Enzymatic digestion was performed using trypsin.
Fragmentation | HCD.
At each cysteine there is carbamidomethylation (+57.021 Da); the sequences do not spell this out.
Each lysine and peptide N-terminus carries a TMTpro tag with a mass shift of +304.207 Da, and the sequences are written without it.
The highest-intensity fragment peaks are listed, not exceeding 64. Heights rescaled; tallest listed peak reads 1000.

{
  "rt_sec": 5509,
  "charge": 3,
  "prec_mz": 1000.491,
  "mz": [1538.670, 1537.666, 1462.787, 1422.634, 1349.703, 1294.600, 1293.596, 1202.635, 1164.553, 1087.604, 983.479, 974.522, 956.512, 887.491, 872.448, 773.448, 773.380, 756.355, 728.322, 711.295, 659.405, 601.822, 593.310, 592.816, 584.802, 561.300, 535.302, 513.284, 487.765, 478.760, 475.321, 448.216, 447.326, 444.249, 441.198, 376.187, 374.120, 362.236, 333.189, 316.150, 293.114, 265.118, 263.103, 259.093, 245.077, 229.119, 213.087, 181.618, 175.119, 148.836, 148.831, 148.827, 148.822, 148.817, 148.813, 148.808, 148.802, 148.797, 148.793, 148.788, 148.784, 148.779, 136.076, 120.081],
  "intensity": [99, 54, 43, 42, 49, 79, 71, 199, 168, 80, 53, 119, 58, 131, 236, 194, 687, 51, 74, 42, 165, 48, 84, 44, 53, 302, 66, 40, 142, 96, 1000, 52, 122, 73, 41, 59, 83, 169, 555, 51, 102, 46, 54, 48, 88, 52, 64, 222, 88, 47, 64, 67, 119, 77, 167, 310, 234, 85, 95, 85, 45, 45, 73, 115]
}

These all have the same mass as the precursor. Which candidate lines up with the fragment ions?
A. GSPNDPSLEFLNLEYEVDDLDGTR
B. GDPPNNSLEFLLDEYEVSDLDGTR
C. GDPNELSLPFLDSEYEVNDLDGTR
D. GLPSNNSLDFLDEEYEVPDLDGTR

D = GLPSNNSLDFLDEEYEVPDLDGTR.

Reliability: confident
Fragment assignments:
175.119  y1
333.189  y3
448.216  y4
561.300  y5
773.380  y7
872.448  y8
1164.553  y10
1293.596  y11
1422.634  y12
1537.666  y13
362.236  b1
475.321  b2
659.405  b4
773.448  b5
887.491  b6
974.522  b7
1087.604  b8
1202.635  b9
1349.703  b10
1462.787  b11
756.355  y7-17
983.479  y9-18
956.512  b7-18
447.326  a2
213.087  int. PD
229.119  int. LD
245.077  int. DE
259.093  int. EE
263.103  int. DF
265.118  int. EY-28
293.114  int. EY
316.150  int. SLD
374.120  int. DEE
376.187  int. LDF
441.198  int. EVPD
120.081  immonium F
136.076  immonium Y
1294.600  y11 iso1
1538.670  y13 iso1